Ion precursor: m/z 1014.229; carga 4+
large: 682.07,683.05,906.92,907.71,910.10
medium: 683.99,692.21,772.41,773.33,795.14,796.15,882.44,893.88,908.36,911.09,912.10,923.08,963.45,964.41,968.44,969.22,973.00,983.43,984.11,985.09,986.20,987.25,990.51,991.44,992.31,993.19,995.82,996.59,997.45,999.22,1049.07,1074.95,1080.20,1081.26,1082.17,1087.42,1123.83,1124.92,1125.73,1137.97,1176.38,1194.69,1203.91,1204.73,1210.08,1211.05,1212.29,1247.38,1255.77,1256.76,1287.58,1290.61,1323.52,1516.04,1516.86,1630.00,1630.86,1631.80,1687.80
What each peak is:
682.07  y5
683.05  y5 isotope
692.21  b13^2+
772.41  b14^2+
795.14  y6
796.15  y6 isotope
910.10  y7
911.09  y7 isotope
1080.20  y9
1081.26  b19^2+
1137.97  b20^2+
1194.69  b21^2+
1255.77  y22^2+
1287.58  b23^2+
1516.04  b28^2+
1630.00  b30^2+
Ranked matches:
1) VTLITPSGKQ[Deamidated]EVEC[Carbamidomethyl]PDDQYILDAAEEAGIDLPYSC[Carbamidomethyl]R (uncertain, 60%)
2) VTLITPSGKQEVEC[Carbamidomethyl]PDDQ[Deamidated]YILDAAEEAGIDLPYSC[Carbamidomethyl]R (outside chance, 15%)

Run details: Digestion was done with trypsin. The technique used to fragment the peptides was CID. Fragment m/z values are accurate only to about 0.5.